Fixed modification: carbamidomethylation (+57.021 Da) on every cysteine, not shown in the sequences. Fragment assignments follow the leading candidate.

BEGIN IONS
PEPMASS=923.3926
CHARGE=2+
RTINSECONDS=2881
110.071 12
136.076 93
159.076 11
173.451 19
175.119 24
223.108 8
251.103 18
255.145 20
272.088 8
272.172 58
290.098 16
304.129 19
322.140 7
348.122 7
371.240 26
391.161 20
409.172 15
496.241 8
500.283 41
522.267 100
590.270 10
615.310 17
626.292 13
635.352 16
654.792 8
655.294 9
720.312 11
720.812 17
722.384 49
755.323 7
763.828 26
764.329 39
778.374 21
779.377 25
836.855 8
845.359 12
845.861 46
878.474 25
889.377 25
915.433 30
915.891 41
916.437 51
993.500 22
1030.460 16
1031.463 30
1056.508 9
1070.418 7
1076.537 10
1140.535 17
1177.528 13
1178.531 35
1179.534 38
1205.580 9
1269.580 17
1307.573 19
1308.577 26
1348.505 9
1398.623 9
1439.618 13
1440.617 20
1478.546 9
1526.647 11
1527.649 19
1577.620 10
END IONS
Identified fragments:
y1+ +R: 175.119
y2+ +P: 272.172
y3+ +V: 371.240
y4+ +E: 500.283
y5+ +D: 615.310
y6+ +Y: 778.374
y7+ +H: 915.433
y8+ +D: 1030.460
y9+ +F: 1177.528
b2+ +AS: 159.076
b3+ +Y: 322.140
b4+ +S: 409.172
y2-NH3+: 255.145
b3-H2O+: 304.129
b4-H2O+: 391.161
internal-SME: 348.122
imm(H): 110.071
imm(Y): 136.076
Interpretation: ASYSMEFDHYDEVPR (98%)
Monoisotopic mass: 1844.7676 Da
Cleavages seen: 12 of 14
Protein's organism: Sulfurospirillum multivorans
Measured neutral mass: 1844.771 Da
Order not shown by the fragments: A1-S2, M5-E6

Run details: The study covers Sulfurospirillum multivorans and Sulfurospirillum cavolei NBRC 109482. Proteomics of Sulfurospirillum multivorans and Sulfurospirillum cavolei to study fermentative hydrogen production. Cells were grown on pyruvate alone (fermentation) or pyruvate with fumarate as electron acceptor (respiration), and their proteomes were compared to identify the hydrogenase and enzymes involved in fermentation. Sample conditions: material: cells; extract: crude extract, short SDS gel cleanup. Enzymatic digestion was performed using trypsin. Spectra were acquired by HCD fragmentation; the instrument was Orbitrap Fusion.